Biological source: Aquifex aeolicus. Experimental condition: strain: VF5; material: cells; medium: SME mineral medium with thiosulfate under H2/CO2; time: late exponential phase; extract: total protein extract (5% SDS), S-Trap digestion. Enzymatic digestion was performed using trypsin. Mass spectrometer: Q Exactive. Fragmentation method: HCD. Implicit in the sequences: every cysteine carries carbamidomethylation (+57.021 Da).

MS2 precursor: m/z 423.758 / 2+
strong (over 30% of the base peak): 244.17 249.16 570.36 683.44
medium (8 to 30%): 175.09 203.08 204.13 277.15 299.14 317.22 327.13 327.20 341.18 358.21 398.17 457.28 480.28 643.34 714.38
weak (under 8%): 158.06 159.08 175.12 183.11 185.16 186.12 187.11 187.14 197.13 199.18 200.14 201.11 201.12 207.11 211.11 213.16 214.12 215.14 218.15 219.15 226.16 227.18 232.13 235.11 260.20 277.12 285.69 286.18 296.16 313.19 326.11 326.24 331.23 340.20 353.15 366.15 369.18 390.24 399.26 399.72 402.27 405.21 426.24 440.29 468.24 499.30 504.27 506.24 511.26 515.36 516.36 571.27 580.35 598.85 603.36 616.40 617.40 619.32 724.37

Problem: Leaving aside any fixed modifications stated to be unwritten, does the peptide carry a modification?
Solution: The answer is no.

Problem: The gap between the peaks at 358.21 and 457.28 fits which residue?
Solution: The gap is 99.07, which matches valine (V), residue mass 99.07.

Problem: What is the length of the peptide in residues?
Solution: The peptide has 7 residues.

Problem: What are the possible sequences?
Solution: YLIVNPK
Match probability: 0.98

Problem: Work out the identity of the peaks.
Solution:
| m/z | ion |
|---|---|
| 185.16 | IV-CO internal |
| 186.12 | VN-CO internal |
| 199.18 | LI-CO internal |
| 213.16 | IV internal |
| 214.12 | VN internal |
| 226.16 | y2-H2O |
| 227.18 | LI internal |
| 244.17 | y2 |
| 249.16 | a2 |
| 277.15 | b2 |
| 285.69 | y5++ |
| 326.24 | LIV internal |
| 327.20 | IVN internal |
| 340.20 | y3-H2O |
| 341.18 | y3-NH3 |
| 358.21 | y3 |
| 390.24 | b3 |
| 457.28 | y4 |
| 570.36 | y5 |
| 683.44 | y6 |

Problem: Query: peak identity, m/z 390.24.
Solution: The identity of the m/z 390.24 peak is b3: the first 3 residues (YLI), charge 1+.

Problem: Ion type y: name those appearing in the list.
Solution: y2, y3, y4, y5 and y6.